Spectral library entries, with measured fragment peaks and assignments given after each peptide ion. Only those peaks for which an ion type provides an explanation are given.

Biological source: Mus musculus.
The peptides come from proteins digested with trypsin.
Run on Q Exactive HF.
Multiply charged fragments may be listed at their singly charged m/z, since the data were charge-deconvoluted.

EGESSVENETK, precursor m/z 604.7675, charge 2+
147.11 8 y1
159.08 7 a2
169.06 32 b2-H2O
187.07 15 b2
298.10 17 b3-H2O
491.24 25 y4
620.29 65 y5
719.35 24 y6
806.39 100 y7
893.42 50 y8
Reliability: 99%